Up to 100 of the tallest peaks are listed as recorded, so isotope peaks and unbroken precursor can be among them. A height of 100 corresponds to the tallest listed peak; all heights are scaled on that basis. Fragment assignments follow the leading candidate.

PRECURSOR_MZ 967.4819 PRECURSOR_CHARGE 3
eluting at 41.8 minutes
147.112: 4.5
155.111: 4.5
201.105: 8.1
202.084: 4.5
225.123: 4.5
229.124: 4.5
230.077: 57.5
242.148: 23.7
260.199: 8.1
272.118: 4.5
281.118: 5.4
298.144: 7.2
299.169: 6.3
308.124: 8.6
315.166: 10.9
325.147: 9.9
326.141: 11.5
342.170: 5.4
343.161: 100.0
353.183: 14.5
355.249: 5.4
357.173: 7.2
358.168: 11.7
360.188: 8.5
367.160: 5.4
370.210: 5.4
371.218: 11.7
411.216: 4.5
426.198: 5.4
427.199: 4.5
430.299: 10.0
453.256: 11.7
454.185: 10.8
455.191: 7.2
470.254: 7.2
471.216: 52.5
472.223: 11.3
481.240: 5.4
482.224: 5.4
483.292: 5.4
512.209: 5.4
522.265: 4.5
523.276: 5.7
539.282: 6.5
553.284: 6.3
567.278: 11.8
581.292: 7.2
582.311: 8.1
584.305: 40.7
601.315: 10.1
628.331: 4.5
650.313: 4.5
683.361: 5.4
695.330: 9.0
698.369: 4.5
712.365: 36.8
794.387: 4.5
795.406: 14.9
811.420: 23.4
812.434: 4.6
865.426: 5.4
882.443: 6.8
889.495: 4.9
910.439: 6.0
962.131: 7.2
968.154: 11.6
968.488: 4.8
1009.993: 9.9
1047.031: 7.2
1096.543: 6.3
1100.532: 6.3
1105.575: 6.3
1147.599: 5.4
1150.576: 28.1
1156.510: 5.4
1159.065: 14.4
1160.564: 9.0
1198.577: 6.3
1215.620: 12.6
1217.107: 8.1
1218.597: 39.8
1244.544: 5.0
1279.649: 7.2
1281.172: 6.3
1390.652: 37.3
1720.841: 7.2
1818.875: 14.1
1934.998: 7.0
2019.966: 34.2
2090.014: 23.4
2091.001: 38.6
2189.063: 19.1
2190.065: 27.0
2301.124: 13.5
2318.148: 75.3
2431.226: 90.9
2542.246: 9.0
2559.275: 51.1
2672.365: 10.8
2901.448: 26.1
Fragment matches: 147.112 is y1, 260.199 is y2, 430.299 is y4, 889.495 is y7, 1147.599 is y9, 1218.597 is y10, 1390.652 is y12, 1818.875 is y16, 1009.993 is y18++, 2090.014 is y19, 2189.063 is y20, 1159.065 is y21++, 1215.620 is y22++, 1279.649 is y23++, 230.077 is b2, 343.161 is b3, 471.216 is b4, 584.305 is b5, 712.365 is b6, 811.420 is b7, 1150.576 is y21-NH3++, 325.147 is b3-H2O, 326.141 is b3-NH3, 454.185 is b4-NH3, 567.278 is b5-NH3, 695.330 is b6-NH3, 865.426 is b8-NH3, 202.084 is a2, 315.166 is a3, 242.148 is int(LQ), 299.169 is int(QVA), 370.210 is int(QLQ), 483.292 is int(LQLQ), 472.223 is b4 isotope, 2091.001 is y19 isotope, 2190.065 is y20 isotope
Peptide matches: {"NDLQLQVAAEVESLGDAEERC(pam)EGLIK": "99%"}
Share of listed intensity explained: 52%
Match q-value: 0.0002
Order not fixed by the main ion series: N1-D2, A9-E10, V11-L14, G15-D16, R20-E22, G23-L24

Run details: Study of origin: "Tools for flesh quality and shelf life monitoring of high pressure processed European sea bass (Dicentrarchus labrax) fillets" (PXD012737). Taxonomy: Dicentrarchus labrax. Sample conditions: run type: pooled QC. Proteolytic enzyme: trypsin. Acquisition was done on TripleTOF 5600.